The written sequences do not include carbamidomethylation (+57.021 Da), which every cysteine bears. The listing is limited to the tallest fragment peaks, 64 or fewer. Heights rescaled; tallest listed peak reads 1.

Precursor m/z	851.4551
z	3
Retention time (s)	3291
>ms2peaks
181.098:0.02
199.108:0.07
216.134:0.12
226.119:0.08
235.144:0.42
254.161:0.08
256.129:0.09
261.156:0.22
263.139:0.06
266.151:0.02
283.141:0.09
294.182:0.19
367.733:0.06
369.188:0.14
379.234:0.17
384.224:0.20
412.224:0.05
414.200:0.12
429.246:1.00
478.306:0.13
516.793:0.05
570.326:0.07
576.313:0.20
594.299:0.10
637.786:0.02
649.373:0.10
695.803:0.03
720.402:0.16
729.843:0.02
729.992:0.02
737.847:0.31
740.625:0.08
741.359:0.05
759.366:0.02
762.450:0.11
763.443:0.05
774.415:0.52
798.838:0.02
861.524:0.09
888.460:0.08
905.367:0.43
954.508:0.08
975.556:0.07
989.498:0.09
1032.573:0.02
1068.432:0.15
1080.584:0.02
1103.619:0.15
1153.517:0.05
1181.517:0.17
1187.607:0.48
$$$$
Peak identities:
- 261.156: y2 +NK
- 429.246: y4 +PA
- 576.313: y5 +F
- 774.415: y7 +PT
- 888.460: y8 +N
- 989.498: y9 +T
- 1187.607: y11 +PT
- 263.139: b2 +VY
- 412.224: y4-NH3
- 235.144: a2
- 181.098: PT-H2O internal
- 199.108: PT internal
- 216.134: SK internal
- 226.119: GAP internal
- 256.129: PAS internal
- 266.151: PPA internal
- 283.141: PAN internal
- 379.234: PPAI internal
- 384.224: PASK internal
- 414.200: PTTN internal
- 478.306: PPAIV internal
Peptide call: VYPASKPPAIVGGGAPTTNPTFPANK
Probability: 90%
Formula: C117H182N30O34
Calculated mass: 2551.3435 Da
Precursor error: -0.0 ppm
Cleavages seen: 8 of 25
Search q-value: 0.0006
Order not fixed by the main ion series: V1-Y2, P3-A15, P16-T17, P20-T21, P23-A24, N25-K26

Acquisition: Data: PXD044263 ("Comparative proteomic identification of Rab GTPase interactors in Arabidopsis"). Material from Arabidopsis thaliana was analysed. Sample details: strain: Col-0; material: roots; treatment: naphthyl acetic acid; dose: 5 µM; time: 3 days after treatment (17 days growth); medium: 0.3x Murashige and Skoog, 1% sucrose, liquid; extract: anti-GFP co-immunoprecipitation of crosslinked microsomes. The proteins underwent trypsin digestion. Which instrument? Q Exactive.